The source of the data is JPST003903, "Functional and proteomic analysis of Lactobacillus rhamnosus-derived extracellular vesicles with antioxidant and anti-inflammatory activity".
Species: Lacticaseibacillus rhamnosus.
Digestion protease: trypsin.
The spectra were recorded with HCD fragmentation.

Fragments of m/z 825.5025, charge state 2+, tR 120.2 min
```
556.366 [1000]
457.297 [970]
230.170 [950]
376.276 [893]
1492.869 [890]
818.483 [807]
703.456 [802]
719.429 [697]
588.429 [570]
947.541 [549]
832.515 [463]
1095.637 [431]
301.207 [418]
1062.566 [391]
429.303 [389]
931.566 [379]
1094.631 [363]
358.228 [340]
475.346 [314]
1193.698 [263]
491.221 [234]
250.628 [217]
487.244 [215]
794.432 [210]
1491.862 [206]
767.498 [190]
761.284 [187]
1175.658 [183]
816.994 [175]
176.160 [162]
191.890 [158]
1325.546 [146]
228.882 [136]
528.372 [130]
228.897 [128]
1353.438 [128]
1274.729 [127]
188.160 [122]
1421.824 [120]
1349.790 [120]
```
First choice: (tmt)-AGVVYIN(deam)DIVK(tmt)
Confidence in the match: very high
Close rivals: nothing close
Mods: a TMT 6/10/11-plex tag on the N-terminus, deamidation on N7 and a TMT 6/10/11-plex tag on K11 | Calculated mass: 1648.9806 Da | Precursor mass error: +6.0 ppm | Explained intensity: 76% | Bonds covered: 10 of 10 | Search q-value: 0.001 | Precursor neutral mass: 1648.990 Da
Annotated peaks:
```
556.366 [1000] <b4>
457.297 [970] <b3>
230.170 [950] <cleaved tag>
376.276 [893] <y1>
1492.869 [890] <unknown>
818.483 [807] <y5>
703.456 [802] <y4>
719.429 [697] <b5>
588.429 [570] <y3>
947.541 [549] <b7>
832.515 [463] <b6>
1095.637 [431] <y7 iso1>
301.207 [418] <b1>
1062.566 [391] <b8>
429.303 [389] <a3>
931.566 [379] <y6>
1094.631 [363] <y7>
358.228 [340] <b2>
475.346 [314] <y2>
1193.698 [263] <y8>
491.221 [234] <unknown>
250.628 [217] <unknown>
487.244 [215] <unknown>
794.432 [210] <unknown>
1491.862 [206] <unknown>
767.498 [190] <unknown>
761.284 [187] <unknown>
1175.658 [183] <b9>
816.994 [175] <unknown>
176.160 [162] <unknown>
191.890 [158] <unknown>
1325.546 [146] <unknown>
228.882 [136] <unknown>
528.372 [130] <a4>
228.897 [128] <unknown>
1353.438 [128] <unknown>
1274.729 [127] <b10>
188.160 [122] <unknown>
1421.824 [120] <unknown>
1349.790 [120] <y10>
```